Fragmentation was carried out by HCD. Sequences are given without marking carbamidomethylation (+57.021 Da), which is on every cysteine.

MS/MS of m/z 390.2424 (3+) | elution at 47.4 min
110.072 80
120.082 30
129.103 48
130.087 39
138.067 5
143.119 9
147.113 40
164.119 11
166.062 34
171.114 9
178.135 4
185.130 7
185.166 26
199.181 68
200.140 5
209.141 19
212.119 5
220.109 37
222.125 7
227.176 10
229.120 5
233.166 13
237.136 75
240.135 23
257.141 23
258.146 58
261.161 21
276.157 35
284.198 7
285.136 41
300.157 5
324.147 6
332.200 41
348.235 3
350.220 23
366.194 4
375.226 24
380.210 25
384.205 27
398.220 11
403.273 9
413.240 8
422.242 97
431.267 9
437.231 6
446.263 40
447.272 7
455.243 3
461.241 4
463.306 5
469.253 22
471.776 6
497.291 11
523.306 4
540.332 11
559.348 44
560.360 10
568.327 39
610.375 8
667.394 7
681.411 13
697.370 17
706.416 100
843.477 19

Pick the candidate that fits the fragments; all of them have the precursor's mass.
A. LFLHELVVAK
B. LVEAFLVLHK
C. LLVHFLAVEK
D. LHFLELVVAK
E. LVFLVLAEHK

(C)
Matched b and y ions per candidate: 2 for A, 2 for B, 12 for C, 2 for D and 1 for E.

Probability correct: 99%
Annotation:
ion	m/z
immonium H	110.072
immonium F	120.082
y1-H2O	129.103
y1-NH3	130.087
int(AV-CO)	143.119
y1	147.113
int(AV)	171.114
int(LA)	185.130
a2	199.181
int(VH-CO)	209.141
b2	227.176
int(VE)	229.120
int(FL-CO)	233.166
int(VH)	237.136
int(HF-CO)	257.141
y2-H2O	258.146
int(FL)	261.161
y2	276.157
int(LAV)	284.198
int(HF)	285.136
int(AVE)	300.157
int(FLA)	332.200
int(LVH)	350.220
y3	375.226
int(VHF)	384.205
int(HFL)	398.220
y7-H2O^2	413.240
y7^2	422.242
int(FLAV)	431.267
y4	446.263
b4	463.306
y8^2	471.776
int(LVHF)	497.291
y5	559.348
b5	610.375
y6	706.416
y7	843.477